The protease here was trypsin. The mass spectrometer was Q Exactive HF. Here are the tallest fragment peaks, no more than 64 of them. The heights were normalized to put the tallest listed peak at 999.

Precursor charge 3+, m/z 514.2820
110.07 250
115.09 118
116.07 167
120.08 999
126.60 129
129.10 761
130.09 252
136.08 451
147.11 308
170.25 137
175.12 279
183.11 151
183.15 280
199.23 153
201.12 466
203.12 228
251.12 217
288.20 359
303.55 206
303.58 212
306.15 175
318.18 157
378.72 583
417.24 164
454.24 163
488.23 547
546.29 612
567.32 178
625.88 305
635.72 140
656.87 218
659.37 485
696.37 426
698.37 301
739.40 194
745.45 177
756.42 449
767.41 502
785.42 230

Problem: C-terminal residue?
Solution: Arginine, symbol R.

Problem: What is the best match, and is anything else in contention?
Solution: EVSRLEAPLEELR 0.99

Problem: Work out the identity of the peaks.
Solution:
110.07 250 none
115.09 118 none
116.07 167 none
120.08 999 none
126.60 129 none
129.10 761 none
130.09 252 none
136.08 451 none
147.11 308 none
170.25 137 none
175.12 279 y1
183.11 151 none
183.15 280 none
199.23 153 none
201.12 466 a2
203.12 228 none
251.12 217 none
288.20 359 y2
303.55 206 none
303.58 212 none
306.15 175 none
318.18 157 none
378.72 583 y6²⁺
417.24 164 y3
454.24 163 b4-H2O
488.23 547 none
546.29 612 y4
567.32 178 b5-H2O
625.88 305 none
635.72 140 none
656.87 218 y11²⁺
659.37 485 y5
696.37 426 b6-H2O
698.37 301 none
739.40 194 y6-NH3
745.45 177 none
756.42 449 y6
767.41 502 b7-H2O
785.42 230 b7